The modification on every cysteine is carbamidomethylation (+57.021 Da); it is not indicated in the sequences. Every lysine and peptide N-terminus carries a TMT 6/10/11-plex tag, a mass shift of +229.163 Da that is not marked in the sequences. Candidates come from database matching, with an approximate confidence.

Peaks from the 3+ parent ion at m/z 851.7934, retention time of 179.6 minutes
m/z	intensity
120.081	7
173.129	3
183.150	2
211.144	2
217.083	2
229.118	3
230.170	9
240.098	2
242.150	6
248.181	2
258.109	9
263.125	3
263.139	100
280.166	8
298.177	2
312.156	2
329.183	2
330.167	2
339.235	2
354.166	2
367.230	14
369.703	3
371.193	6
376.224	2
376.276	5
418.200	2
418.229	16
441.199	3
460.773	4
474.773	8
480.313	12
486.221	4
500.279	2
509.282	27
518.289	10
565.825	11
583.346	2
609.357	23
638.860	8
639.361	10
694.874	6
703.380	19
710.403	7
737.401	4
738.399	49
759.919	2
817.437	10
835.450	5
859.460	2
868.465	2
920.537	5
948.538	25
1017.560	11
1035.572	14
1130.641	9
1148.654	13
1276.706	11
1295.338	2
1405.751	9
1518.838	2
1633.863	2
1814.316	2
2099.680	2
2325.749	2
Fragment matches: y2 263.139; b4 738.399; b7-18^2 509.282; b6 948.538; b3 609.357; b10^2 703.380; b5^2 418.229; b1 367.230; b7 1035.572; b8 1148.654; b2 480.313; b9 1276.706; b8-18^2 565.825; b7-18 1017.560; b12^2 817.437; b9^2+i 639.361; b7^2 518.289; b8-18 1130.641; cleaved tag 230.170; b10 1405.751; int(QE) 258.109; int(PLS-18) 280.166; b6^2 474.773; b9^2 638.860; imm. F 120.081; a4 710.403; int(LQE) 371.193; int(LQ) 242.150; b10-17^2 694.874; a6 920.537; b5 835.450; int(QELD) 486.221; b4^2 369.703; int(LD) 229.118; int(PL-28) 183.150; a1 339.235; int(PLS) 298.177; int(LDT-18) 312.156; b11 1518.838; int(SLQ) 329.183; int(PL) 211.144; int(DT) 217.083; b12 1633.863; y3 376.224; int(LDT) 330.167; b11^2 759.919; int(QE-18) 240.098
Proposed peptide: HLEEPLSLQELDTSSGVLLPF
Assignment confidence: 99%
Mods: only the fixed ones
Formula: C113[13C]4H186N25[15N]O37
Calculated mass: 2552.3577 Da
Mass error: +0.3 ppm
Matched intensity: 92%
Backbone bonds with an ion: 14 of 20
From protein: Coronin-1A (CORO1A, P31146)
Location: 254-274
Protein's organism: Homo sapiens
Measured neutral mass: 2552.358 Da
Peptide ends: one end was not made by the enzyme
Order not shown by the fragments: T13-L18, P20-F21

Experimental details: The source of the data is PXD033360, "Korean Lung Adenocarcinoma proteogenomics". Source organism: Homo sapiens. Sample conditions: material: lung tissue; clinical group: never-smoker lung adenocarcinoma without EGFR or ALK alteration; extract: tryptic peptides, high-pH reversed-phase fraction, global proteome; fraction: 9. Digestion of the proteins employed trypsin. Data were collected with HCD fragmentation on Q Exactive.